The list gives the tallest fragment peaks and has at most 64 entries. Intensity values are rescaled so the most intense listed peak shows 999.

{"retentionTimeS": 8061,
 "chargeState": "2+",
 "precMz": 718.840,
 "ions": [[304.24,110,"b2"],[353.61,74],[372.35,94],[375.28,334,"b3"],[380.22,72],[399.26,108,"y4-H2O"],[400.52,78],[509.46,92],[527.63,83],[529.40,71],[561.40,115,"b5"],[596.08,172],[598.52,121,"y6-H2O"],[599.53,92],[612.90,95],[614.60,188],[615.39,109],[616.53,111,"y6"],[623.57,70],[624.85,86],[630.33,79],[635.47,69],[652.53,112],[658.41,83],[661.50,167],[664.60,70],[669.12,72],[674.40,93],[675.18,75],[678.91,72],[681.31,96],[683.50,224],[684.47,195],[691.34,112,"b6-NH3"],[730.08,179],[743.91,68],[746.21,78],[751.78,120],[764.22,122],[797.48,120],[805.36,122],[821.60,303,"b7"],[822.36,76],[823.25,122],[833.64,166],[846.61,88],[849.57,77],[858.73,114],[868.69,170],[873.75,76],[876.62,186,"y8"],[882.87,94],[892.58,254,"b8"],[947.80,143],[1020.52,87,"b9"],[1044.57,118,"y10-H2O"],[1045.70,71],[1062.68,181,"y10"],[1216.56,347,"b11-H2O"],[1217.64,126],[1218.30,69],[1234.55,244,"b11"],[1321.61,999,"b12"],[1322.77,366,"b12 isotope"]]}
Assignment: [+42.0106]-M[+15.9949]NAGEFLAQTLSP
Confidence: 0.99
PTMs: acetylation on the N-terminus and oxidation on M1; Calculated monoisotopic mass: 1435.6653 Da; Cleavages seen: 8 of 12; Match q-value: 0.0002; Stretches of unproven order: M1-N2, G4-E5, F6-L7, T10-L11

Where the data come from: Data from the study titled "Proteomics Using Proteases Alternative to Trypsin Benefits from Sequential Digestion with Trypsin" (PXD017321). The sample was obtained from Schizosaccharomyces pombe OY26. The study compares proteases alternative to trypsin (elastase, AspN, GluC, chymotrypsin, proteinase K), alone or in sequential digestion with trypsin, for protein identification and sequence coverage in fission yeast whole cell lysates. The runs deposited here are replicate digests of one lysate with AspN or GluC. Sample conditions: strain: oy26; material: whole cell lysate; extract: in-gel digest with AspN. Protease for the digest: Asp-N. Instrument = LTQ Orbitrap Elite; fragmentation = CID. The fragment scans are low resolution (about ±0.5 m/z).